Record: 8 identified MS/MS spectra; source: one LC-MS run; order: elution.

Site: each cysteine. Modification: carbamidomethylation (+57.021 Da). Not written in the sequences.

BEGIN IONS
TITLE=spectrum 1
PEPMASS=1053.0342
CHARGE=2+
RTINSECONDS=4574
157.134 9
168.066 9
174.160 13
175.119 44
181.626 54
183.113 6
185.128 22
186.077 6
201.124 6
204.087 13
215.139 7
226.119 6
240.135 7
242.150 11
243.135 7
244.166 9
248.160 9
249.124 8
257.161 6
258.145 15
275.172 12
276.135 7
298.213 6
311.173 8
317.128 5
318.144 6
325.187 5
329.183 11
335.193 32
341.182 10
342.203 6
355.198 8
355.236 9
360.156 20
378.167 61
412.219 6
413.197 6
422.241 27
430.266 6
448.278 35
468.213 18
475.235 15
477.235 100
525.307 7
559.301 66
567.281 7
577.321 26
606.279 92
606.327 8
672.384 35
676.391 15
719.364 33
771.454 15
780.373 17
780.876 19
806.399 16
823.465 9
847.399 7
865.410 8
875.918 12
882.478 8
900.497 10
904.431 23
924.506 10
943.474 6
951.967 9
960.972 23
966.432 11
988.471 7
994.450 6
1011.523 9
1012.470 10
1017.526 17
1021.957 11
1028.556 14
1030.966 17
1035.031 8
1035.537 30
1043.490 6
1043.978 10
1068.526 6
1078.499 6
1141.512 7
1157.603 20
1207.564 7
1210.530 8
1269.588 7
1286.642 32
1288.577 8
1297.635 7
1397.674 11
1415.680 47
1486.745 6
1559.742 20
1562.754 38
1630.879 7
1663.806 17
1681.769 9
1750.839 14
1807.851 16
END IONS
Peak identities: y2 +QK at 275.172, y3 +F at 422.241, y4 +H at 559.301, y5 +I at 672.384, y6 +V at 771.454, y7 +E at 900.497, y8 +Q at 1028.556, y9 +E at 1157.603, y10 +E at 1286.642, y11 +E at 1415.680, y12 +F at 1562.754, y13 +T at 1663.806, y14 +S at 1750.839, y14++ at 875.918, y15 +G at 1807.851, y15++ at 904.431, y16++ +L at 960.972, b2 +LA at 185.128, b3 +L at 298.213, b4 +G at 355.236, y2-H2O at 257.161, y2-NH3 at 258.145, y7-H2O at 882.478, y8-NH3 at 1011.523, y11-H2O at 1397.674, y16-H2O++ at 951.967, b6-H2O at 525.307, a2 at 157.134, internal ALG at 242.150, internal ALGS at 329.183, internal EVI at 342.203, internal TFE-H2O at 360.156, internal TFE at 378.167, internal HFQ at 413.197
What it could be:
* LALGSTFEEEQEVIHFQK	0.99
Order taken from the database: L1-A2, Q17-K18

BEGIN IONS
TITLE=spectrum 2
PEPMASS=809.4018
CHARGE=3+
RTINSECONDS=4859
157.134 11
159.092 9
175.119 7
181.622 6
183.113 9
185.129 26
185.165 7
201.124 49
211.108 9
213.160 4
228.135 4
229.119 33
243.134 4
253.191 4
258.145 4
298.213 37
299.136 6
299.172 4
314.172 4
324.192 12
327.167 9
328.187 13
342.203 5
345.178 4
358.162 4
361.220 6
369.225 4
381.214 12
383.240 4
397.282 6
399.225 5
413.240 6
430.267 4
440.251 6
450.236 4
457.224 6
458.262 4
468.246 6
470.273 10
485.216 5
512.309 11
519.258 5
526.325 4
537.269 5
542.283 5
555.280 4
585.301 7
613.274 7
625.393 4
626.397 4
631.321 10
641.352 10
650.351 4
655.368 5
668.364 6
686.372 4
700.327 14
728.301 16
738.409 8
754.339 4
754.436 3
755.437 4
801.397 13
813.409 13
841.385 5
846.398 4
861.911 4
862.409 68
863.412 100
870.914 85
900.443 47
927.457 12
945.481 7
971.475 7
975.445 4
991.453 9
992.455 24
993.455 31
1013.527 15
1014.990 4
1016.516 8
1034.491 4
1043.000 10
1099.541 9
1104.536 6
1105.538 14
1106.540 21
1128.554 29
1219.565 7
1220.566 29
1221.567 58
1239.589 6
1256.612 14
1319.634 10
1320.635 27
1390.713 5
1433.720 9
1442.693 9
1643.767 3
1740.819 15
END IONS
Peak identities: y3 +HVK at 383.240, y4 +S at 470.273, y5 +D at 585.301, y6 +D at 700.327, y7 +L at 813.409, y8 +S at 900.443, y9 +I at 1013.527, y10 +D at 1128.554, y11 +Q at 1256.612, y12 +W at 1442.693, y14 +SN at 1643.767, y15 +P at 1740.819, y15++ at 870.914, y16++ +L at 927.457, y19++ +GSS at 1043.000, y20++ +L at 1099.541, b2 +EV at 229.119, b3 +L at 342.203, b4 +G at 399.225, b7 +SSL at 686.372, y11-NH3 at 1239.589, y15-H2O++ at 861.911, y19-NH3++ at 1034.491, b2-H2O at 211.108, b3-H2O at 324.192, b4-H2O at 381.214, b5-H2O at 468.246, b6-H2O at 555.280, b7-H2O at 668.364, a2 at 201.124, internal VL-CO at 185.165, internal VL at 213.160, internal LGS at 258.145, internal PSN at 299.136, internal LGSS at 345.178, internal PSNW at 485.216, internal PSNWQ at 613.274, internal PSNWQD at 728.301, immonium W at 159.092
What it could be:
* EVLGSSLPSNWQDISLDDSHVK	0.99
Order taken from the database: E1-V2, S9-N10, H20-K22
Probably mixed in: AILVDLEPGTMDSVR [z=2] - y1 at 175.119, b2 at 185.129, b3 at 298.213, y3 at 361.220, b4 at 397.282, b5 at 512.309, b6 at 625.393, b7 at 754.436, y8 at 862.409, y9 at 991.453, y10 at 1104.536, y11 at 1219.565

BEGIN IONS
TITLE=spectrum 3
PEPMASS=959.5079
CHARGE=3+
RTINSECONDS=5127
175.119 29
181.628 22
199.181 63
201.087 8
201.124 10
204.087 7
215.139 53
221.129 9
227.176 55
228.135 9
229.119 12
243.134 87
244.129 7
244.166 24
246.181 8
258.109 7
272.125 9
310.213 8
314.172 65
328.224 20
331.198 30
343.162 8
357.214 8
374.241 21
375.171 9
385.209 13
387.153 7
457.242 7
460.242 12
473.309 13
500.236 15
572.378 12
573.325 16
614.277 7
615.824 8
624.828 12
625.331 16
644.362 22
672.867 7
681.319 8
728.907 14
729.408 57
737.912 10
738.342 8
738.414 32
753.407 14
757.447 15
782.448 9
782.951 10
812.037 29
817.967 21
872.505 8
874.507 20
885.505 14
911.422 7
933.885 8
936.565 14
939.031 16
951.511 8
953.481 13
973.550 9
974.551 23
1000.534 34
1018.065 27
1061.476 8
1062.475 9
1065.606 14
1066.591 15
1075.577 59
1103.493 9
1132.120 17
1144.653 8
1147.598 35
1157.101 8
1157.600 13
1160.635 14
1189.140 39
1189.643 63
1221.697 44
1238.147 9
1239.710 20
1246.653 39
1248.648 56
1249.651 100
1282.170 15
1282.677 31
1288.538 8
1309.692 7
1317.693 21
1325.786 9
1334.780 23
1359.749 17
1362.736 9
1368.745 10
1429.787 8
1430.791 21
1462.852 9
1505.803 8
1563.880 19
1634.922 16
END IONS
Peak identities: y2 +VK at 246.181, y4 +GA at 374.241, y5 +V at 473.309, y6 +V at 572.378, y9 +HQV at 936.565, y10 +E at 1065.606, y12 +GV at 1221.697, y13 +L at 1334.780, y14 +Q at 1462.852, y15 +T at 1563.880, y15++ at 782.448, y16 +A at 1634.922, y16++ at 817.967, y17++ +L at 874.507, y18++ +E at 939.031, y19++ +A at 974.551, y20++ +S at 1018.065, y21++ +D at 1075.577, y22++ +L at 1132.120, y23++ +G at 1160.635, y24++ +G at 1189.140, y25++ +D at 1246.653, y26++ +A at 1282.170, y27++ +A at 1317.693, b2 +LE at 243.134, b3 +A at 314.172, b4 +A at 385.209, b5 +D at 500.236, b7 +GG at 614.277, y4-NH3 at 357.214, y25-NH3++ at 1238.147, a2 at 215.139, internal GGL at 228.135, internal AAD at 258.109, internal EAA at 272.125, internal DGGL at 343.162, internal EAAD at 387.153, y15++ 13C at 782.951, y24++ 13C at 1189.643, y26++ 13C at 1282.677
What it could be:
* LEAADGGLDSAELATQLGVEHQVVVGAVK	0.99
Order taken from the database: L1-E2, G18-V19, H21-V23, G26-A27, V28-K29

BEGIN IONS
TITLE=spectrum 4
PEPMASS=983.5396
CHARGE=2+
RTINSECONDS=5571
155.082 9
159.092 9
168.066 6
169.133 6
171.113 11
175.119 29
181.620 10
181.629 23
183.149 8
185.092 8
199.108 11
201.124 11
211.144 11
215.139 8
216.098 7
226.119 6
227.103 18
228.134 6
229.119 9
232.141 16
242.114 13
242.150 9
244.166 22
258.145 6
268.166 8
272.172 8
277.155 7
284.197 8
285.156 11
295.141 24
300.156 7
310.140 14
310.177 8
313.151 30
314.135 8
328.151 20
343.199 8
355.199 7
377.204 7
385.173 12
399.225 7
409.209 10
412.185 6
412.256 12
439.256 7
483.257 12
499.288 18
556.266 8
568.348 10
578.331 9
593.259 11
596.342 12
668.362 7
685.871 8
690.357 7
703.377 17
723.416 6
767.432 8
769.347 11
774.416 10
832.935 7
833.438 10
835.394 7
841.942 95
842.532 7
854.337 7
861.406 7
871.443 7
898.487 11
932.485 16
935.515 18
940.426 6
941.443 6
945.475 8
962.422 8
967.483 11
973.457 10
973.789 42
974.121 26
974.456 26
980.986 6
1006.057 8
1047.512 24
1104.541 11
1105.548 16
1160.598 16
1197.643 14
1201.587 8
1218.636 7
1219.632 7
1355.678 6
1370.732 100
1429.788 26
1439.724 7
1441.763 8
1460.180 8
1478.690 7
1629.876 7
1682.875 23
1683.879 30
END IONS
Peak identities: y2 +PK at 244.166, y4 +PA at 412.256, y5 +S at 499.288, y7 +GF at 703.377, y8 +A at 774.416, y10 +SA at 932.485, y11 +D at 1047.512, y12 +L at 1160.598, y14 +PI at 1370.732, y14++ at 685.871, y15 +A at 1441.763, y18 +PGS at 1682.875, y18++ at 841.942, y19++ +L at 898.487, b2 +GL at 171.113, b3 +L at 284.197, b7 at 596.342, y18-H2O++ at 832.935, b7-H2O at 578.331, a7 at 568.348, internal GSA at 216.098, internal PGS at 242.114, internal LPG at 268.166, internal PGSA at 313.151, internal LPGS at 355.199, internal PILD at 439.256, y18-H2O++ 13C at 833.438, y18 13C at 1683.879
What it could be:
* GLLPGSAPILDSAAGFSPAPK	0.99
Order taken from the database: G1-L2, P4-S6, P8-I9, S12-A13, G15-F16, P18-A19, P20-K21

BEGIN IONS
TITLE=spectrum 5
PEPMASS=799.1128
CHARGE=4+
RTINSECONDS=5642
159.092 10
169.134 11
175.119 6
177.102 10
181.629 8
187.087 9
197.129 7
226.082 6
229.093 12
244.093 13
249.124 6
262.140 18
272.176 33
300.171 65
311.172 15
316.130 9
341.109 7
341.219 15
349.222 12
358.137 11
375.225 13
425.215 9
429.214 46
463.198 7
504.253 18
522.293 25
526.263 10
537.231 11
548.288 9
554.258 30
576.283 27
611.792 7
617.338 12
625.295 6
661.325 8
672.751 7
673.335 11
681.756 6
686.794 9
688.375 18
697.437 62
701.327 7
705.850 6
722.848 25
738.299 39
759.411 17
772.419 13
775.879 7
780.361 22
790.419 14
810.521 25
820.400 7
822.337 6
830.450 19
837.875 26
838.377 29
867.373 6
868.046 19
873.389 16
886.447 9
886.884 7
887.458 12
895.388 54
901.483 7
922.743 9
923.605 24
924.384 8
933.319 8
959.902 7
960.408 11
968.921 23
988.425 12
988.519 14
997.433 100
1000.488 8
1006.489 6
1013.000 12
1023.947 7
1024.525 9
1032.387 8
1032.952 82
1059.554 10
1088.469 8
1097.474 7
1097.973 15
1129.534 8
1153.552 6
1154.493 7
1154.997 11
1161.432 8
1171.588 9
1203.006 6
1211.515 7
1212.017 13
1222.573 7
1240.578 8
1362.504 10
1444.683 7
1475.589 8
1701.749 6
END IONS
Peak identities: y2 +DK at 262.140, y3 +L at 375.225, y4 +F at 522.293, y7 +DHI at 887.458, y8 +H at 1024.525, y9 +F at 1171.588, y12 +GSE at 1444.683, y12++ at 722.848, y13++ +D at 780.361, y14++ +D at 837.875, y15++ +D at 895.388, y16++ +F at 968.921, y17++ +G at 997.433, y18++ +A at 1032.952, y19++ +E at 1097.474, y20++ +N at 1154.493, y23+++ +PVN at 873.389, b2 +LW at 300.171, b3 +E at 429.214, b4 +F at 576.283, b5 +P at 673.335, b7 +VN at 886.447, b8 +N at 1000.488, b9 +E at 1129.534, y8-NH3++ at 504.253, y16-NH3++ at 960.408, y17-H2O++ at 988.425, y18-H2O++ at 1023.947, y19-H2O++ at 1088.469, a2 at 272.176, a4 at 548.288, internal PV-CO at 169.134, internal PV at 197.129, internal NE-H2O at 226.082, internal NN at 229.093, internal NE at 244.093, internal PVN at 311.172, internal WE at 316.130, internal NNE at 358.137, internal PVNN at 425.215, internal WEF at 463.198, internal PVNNE at 554.258, internal PVNNEA at 625.295, immonium W at 159.092, y14++ 13C at 838.377, y19++ 13C at 1097.973, y20++ 13C at 1154.997
What it could be:
* LWEFPVNNEAGFDDDGSEFHDHIFLDK	0.99
Order taken from the database: L1-W2, V6-N7, G16-E18, D21-I23, D26-K27
Probably mixed in: KNFESLSEAFSVASAAAALSQNR [z=3] - y1 at 175.119, y5 at 617.338, y6 at 688.375, y7 at 759.411, y8 at 830.450, y9 at 901.483, y10 at 988.519, b9 at 1006.489, y11 at 1059.554, b10 at 1153.552, b11 at 1240.578

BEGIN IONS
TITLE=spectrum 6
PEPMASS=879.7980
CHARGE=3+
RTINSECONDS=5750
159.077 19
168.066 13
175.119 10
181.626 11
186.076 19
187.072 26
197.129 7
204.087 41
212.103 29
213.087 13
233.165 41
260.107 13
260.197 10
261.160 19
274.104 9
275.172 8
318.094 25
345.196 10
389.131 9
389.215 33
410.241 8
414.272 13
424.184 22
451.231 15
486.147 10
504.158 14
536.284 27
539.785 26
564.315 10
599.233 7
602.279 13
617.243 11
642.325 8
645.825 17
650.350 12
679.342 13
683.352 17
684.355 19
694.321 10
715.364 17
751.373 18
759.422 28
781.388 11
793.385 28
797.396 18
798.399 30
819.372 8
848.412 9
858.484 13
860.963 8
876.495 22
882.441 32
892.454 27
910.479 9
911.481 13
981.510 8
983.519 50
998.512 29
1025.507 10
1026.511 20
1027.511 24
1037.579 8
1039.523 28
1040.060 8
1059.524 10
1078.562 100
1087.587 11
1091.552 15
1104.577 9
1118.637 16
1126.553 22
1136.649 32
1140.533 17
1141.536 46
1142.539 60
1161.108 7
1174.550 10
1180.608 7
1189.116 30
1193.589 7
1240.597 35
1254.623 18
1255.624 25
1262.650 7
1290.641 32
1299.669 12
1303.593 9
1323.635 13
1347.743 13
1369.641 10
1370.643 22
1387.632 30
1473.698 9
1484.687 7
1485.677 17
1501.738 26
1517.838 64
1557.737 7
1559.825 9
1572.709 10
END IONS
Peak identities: y2 +IK at 260.197, y5 +FQD at 650.350, y6 +M at 781.388, y7 +T at 882.441, y8 +V at 981.510, y9 +P at 1078.562, y9++ at 539.785, y10 +D at 1193.589, y11 +P at 1290.641, y11++ at 645.825, y13 +PN at 1501.738, y13++ at 751.373, y22++ at 1189.116, y23++ +F at 1262.650, b2 +IF at 261.160, b10 at 1037.579, b11 +V at 1136.649, b13 +PN at 1347.743, b15 +PD at 1559.825, b11-H2O at 1118.637, a2 at 233.165, internal PNPD at 424.184
What it could be:
* IFGPTIVAHTVPNPDPVTMFQDIK	0.99
Order taken from the database: G3-T10, P12-N13, F20-D22, I23-K24
Probably mixed in: DASDDLDDLNFFNQK [z=2] - b2 at 187.072, b3 at 274.104, y2 at 275.172, b4 at 389.131, y3 at 389.215, b5 at 504.158, y4 at 536.284, b6 at 617.243, y5 at 683.352, y6 at 797.396, y7 at 910.479, y8 at 1025.507, y9 at 1140.533

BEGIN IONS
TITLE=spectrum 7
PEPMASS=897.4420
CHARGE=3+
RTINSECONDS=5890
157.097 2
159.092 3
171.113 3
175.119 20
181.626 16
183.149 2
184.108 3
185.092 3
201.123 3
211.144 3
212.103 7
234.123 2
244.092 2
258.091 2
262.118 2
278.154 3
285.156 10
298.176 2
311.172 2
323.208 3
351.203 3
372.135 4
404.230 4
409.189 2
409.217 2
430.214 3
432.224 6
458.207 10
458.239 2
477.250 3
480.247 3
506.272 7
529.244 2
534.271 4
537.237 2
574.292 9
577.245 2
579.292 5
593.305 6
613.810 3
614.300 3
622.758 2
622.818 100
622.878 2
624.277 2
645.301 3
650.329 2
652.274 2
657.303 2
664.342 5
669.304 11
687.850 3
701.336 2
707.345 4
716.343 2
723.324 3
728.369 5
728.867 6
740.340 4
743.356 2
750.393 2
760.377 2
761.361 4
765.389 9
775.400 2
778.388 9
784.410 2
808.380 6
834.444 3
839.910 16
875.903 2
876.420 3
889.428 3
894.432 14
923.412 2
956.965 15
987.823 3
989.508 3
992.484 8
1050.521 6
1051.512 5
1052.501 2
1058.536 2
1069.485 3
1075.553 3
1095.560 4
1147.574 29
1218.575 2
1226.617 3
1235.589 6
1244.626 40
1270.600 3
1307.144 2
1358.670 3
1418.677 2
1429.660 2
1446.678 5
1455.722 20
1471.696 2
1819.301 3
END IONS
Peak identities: y1 +R at 175.119, y3 +SF at 409.217, y4 +P at 506.272, y5 +S at 593.305, y6 +A at 664.342, y7 +T at 765.389, y8 +E at 894.432, y10 +GV at 1050.521, y11 +P at 1147.574, y11++ at 574.292, y12 +P at 1244.626, y12++ at 622.818, y13 +N at 1358.670, y14 +P at 1455.722, y14++ at 728.369, y15++ +C at 808.380, y18++ +PSL at 956.965, y19++ +A at 992.484, b2 +GL at 171.113, b3 +N at 285.156, b4 +F at 432.224, b5 +F at 579.292, b6 +Q at 707.345, b7 +A at 778.388, b10 +PSL at 1075.553, b11 +C at 1235.589, b13 +PN at 1446.678, y8-H2O at 876.420, y12-H2O at 1226.617, y12-H2O++ at 613.810, y12-NH3++ at 614.300, b7-H2O at 760.377, b7-NH3 at 761.361, b10-NH3 at 1058.536, b13-NH3 at 1429.660, a4 at 404.230, a7 at 750.393, internal GV at 157.097, internal PN-CO at 184.108, internal PS at 185.092, internal SL at 201.123, internal PN at 212.103, internal NF-CO at 234.123, internal CP at 258.091, internal NF at 262.118, internal PSL at 298.176, internal PPGV at 351.203, internal CPN at 372.135, internal NFF at 409.189, internal PSLC at 458.207, internal PPGVE at 480.247, internal PSLCPN at 669.304, y14++ 13C at 728.867
What it could be:
* GLNFFQAPSLCPNPPGVETASPSFR	0.99
Order taken from the database: G1-L2, P8-L10, G16-V17, S23-F24

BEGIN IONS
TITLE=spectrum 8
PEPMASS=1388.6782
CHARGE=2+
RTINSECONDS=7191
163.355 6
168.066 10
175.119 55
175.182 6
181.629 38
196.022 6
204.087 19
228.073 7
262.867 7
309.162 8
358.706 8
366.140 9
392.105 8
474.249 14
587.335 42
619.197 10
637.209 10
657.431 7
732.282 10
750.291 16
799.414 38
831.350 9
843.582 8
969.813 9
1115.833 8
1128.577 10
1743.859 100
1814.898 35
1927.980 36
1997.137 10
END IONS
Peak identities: y1 +R at 175.119, y4 +PAM at 474.249, y5 +L at 587.335, y7 +PD at 799.414, y10 +SLE at 1128.577, y15 at 1743.859, y16 +A at 1814.898, y17 +L at 1927.980, b6 at 637.209, b7 +L at 750.291, b6-H2O at 619.197, b7-H2O at 732.282, b8-H2O at 831.350, internal CCA at 392.105
What it could be:
* SCCASALVLAPEFLESLEPDLPAMR	0.90
Order taken from the database: S1-A6, P11-E15, S16-E18, P19-D20, P22-M24

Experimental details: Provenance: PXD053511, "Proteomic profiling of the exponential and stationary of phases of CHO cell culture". Origin (species): Cricetulus griseus. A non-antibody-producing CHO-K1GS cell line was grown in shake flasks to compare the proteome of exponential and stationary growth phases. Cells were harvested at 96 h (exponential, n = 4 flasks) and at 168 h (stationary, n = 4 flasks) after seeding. Cells treated briefly with cycloheximide, pelleted, RIPA lysis with sonication, semi-automated SP3 tryptic digestion; nano-LC C18 (50 cm PepMap) 140 min gradient, Orbitrap Eclipse positive-mode DDA with HCD, Orbitrap MS2. Sample conditions: strain: CHO-K1GS (non-antibody producing); material: cell pellet; medium: CD FortiCHO with 4 mM L-glutamine; treatment: cycloheximide before harvest; dose: 100 µg/ml for 5 min; time: 96 h (exponential phase). Digestion was done with trypsin. The measurements used Orbitrap Eclipse as the mass spectrometer and HCD for fragmentation.